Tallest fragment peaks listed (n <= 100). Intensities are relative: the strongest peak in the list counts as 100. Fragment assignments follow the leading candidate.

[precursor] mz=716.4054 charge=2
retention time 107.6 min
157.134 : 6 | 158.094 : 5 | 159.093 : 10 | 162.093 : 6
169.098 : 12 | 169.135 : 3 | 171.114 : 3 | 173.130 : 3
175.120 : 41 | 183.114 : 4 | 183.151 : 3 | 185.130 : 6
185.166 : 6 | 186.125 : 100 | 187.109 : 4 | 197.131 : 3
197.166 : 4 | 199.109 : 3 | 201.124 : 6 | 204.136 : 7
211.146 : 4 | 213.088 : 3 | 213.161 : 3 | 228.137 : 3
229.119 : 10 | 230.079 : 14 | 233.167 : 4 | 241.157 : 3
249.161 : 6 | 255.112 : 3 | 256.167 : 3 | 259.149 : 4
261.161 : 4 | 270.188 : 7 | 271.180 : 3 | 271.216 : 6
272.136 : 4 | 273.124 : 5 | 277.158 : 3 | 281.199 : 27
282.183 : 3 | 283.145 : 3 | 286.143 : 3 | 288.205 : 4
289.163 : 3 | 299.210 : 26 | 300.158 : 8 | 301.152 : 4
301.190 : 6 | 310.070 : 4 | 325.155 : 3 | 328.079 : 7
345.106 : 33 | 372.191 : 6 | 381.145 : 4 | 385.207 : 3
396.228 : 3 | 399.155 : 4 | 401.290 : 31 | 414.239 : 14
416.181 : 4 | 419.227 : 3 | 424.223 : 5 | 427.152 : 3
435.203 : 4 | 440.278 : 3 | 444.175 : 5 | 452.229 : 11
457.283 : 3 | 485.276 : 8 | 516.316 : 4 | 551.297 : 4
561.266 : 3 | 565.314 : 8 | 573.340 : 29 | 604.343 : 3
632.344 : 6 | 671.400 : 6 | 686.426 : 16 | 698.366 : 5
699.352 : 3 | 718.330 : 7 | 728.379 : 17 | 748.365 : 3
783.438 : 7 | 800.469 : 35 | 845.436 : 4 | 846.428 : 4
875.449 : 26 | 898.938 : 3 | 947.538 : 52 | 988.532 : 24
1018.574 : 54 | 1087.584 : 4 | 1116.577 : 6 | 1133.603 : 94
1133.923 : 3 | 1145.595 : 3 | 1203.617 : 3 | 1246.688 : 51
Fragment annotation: 175.12 -> y1; 288.21 -> y2; 401.29 -> y3; 516.32 -> y4; 573.34 -> y5; 686.43 -> y6; 800.47 -> y7; 947.54 -> y8; 1018.57 -> y9; 1133.60 -> y10; 1246.69 -> y11; 186.13 -> b2; 299.21 -> b3; 414.24 -> b4; 485.28 -> b5; 632.34 -> b6; 158.09 -> y1-NH3; 271.18 -> y2-NH3; 783.44 -> y7-NH3; 1116.58 -> y10-NH3; 169.10 -> b2-NH3; 281.20 -> b3-H2O; 282.18 -> b3-NH3; 396.23 -> b4-H2O; 728.38 -> b7-H2O; 271.22 -> a3; 457.28 -> a5; 171.11 -> int. LG; 201.12 -> int. ID-CO; 228.14 -> int. NL; 229.12 -> int. ID; 286.14 -> int. LGD; 300.16 -> int. IDA
Best match: GKIDAFNLGDLLR [high]
Formula: C64H106N18O19 | Theoretical neutral mass: 1430.7882 Da | Precursor mass error: +5.6 ppm | Cleavages seen: 11 of 12

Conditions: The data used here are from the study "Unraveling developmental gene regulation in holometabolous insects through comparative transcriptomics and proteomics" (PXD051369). Species: Bombyx mori. Conditions of this sample: material: whole animal; time: egg, freshly laid (white); stage: egg. The proteins underwent trypsin digestion. Instrument: Orbitrap Exploris 480 (fragmentation by HCD).